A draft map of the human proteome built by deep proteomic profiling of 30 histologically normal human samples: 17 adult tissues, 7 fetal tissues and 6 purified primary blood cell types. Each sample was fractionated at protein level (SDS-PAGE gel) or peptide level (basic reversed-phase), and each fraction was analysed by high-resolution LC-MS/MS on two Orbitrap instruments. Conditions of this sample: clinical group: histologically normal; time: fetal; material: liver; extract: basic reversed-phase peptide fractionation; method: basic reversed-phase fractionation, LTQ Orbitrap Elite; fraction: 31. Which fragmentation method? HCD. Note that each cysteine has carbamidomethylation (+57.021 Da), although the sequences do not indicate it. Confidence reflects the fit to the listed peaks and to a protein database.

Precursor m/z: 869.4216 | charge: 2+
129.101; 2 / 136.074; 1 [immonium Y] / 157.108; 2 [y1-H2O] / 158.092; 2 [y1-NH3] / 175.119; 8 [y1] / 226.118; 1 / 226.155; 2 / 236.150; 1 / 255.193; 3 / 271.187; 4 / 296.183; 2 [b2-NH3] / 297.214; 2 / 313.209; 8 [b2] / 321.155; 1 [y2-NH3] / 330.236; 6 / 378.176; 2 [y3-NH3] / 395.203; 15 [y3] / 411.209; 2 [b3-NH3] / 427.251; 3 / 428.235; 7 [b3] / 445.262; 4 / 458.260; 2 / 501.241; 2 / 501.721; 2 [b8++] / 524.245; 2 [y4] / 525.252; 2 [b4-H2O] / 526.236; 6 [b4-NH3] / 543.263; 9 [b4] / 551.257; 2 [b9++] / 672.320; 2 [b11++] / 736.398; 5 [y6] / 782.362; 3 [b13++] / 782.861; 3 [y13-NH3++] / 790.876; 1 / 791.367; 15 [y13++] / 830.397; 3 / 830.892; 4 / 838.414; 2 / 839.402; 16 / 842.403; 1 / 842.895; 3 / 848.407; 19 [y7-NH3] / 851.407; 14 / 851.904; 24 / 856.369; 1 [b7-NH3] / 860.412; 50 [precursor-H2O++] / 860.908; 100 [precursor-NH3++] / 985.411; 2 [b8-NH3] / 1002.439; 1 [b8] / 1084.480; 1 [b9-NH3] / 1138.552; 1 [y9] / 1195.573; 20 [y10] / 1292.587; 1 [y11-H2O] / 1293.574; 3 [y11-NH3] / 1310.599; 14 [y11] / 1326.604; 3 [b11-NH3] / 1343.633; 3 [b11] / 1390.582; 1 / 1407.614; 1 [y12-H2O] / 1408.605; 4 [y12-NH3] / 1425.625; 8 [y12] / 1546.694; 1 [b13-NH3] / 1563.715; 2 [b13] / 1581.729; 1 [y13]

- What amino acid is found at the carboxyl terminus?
  Arginine (R)

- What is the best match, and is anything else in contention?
  RRDDGSWEVIEGYR, very high, 99%

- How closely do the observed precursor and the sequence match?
  A theoretical m/z of 869.4188 puts the error at +3.2 ppm.

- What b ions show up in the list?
  b2, b3, b4, b8, b9, b11 and b13.

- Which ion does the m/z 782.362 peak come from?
  What appears at m/z 782.362 is b13++, namely the first 13 residues (RRDDGSWEVIEGY), charge 2+.